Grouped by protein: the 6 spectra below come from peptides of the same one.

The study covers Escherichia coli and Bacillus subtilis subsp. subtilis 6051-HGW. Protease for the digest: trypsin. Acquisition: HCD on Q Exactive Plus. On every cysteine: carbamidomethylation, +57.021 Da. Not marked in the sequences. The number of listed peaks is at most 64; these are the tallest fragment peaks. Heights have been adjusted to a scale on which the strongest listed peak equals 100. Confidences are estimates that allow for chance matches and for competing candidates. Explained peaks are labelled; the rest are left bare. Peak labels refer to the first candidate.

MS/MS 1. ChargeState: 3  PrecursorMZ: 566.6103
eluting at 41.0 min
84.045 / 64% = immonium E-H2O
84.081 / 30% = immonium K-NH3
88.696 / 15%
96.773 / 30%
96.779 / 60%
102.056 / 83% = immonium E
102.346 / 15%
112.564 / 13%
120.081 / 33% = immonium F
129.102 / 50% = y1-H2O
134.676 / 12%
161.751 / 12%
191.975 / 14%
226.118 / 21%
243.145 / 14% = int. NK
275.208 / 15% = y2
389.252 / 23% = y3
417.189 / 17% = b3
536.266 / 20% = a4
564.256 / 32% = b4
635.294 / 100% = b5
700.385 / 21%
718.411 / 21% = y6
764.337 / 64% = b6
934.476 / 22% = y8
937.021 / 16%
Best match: REMFAETDETVNKK, very strong

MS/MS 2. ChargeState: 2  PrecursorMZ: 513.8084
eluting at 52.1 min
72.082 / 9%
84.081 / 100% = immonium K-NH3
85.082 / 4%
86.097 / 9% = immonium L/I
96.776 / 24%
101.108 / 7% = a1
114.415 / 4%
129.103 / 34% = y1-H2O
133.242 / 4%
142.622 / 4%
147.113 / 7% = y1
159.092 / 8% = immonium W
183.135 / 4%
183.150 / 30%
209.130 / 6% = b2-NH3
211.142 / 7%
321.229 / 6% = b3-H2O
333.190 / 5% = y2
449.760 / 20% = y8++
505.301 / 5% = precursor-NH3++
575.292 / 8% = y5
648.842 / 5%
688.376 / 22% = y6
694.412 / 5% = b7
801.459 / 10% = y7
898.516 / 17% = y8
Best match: KPIIAGNWK, very strong

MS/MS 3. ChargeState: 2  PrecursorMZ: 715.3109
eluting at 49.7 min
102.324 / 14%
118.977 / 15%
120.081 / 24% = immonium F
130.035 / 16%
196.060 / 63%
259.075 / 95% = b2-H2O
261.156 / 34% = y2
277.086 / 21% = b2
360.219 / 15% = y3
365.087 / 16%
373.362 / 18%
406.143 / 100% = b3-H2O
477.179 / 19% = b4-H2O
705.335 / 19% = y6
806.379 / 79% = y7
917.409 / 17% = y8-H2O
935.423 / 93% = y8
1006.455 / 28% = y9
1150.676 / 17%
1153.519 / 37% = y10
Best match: EM[Oxidation]FAETDETVNK, very strong

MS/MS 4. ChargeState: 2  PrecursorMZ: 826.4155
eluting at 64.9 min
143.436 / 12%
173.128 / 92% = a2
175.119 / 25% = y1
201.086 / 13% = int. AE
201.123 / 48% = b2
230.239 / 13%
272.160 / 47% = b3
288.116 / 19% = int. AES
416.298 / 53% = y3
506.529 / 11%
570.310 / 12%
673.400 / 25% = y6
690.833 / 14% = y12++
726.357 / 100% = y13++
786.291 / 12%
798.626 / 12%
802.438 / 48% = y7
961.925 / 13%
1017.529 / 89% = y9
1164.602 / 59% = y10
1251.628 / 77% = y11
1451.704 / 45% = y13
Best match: TVAESFSQEAADKLR, very strong

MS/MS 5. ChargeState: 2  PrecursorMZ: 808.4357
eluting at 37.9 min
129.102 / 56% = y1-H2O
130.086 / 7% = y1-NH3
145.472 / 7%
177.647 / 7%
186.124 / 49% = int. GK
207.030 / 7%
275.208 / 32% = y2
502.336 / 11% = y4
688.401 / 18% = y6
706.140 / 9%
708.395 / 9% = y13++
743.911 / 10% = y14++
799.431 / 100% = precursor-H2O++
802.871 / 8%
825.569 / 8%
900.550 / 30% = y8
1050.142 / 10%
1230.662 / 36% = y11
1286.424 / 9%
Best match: EAGKTNDLVADQVKK, very strong

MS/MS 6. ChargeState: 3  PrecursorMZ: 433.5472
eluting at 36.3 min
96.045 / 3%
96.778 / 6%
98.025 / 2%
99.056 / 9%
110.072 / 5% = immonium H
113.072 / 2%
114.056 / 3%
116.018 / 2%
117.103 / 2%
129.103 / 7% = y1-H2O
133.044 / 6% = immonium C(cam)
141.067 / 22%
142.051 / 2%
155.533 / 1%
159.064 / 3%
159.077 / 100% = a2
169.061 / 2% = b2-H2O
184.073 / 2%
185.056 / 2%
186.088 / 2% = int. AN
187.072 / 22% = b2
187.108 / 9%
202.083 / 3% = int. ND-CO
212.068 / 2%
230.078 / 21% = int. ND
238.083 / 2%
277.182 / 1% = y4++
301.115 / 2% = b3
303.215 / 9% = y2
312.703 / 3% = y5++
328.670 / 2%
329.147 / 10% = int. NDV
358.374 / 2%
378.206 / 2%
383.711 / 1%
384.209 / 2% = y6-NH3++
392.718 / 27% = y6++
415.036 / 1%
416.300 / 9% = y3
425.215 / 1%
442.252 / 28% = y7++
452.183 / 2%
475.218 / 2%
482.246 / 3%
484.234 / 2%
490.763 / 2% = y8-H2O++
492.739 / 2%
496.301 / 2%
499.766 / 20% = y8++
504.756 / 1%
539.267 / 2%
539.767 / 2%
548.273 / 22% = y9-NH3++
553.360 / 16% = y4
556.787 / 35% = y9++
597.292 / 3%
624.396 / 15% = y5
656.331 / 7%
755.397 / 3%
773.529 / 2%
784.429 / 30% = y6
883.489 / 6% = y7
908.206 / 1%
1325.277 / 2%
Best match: DANDVCAHIRK, very strong

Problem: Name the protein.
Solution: Triosephosphate isomerase (tpiA, P27876, Bacillus subtilis).

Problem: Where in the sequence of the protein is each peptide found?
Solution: KPIIAGNWK (3-11), REMFAETDETVNKK (99-112), EMFAETDETVNK (100-111), EAGKTNDLVADQVKK (135-149), DANDVCAHIRK (182-192), TVAESFSQEAADKLR (193-207).

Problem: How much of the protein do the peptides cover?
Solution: Of 253 residues, they cover 64 (25%).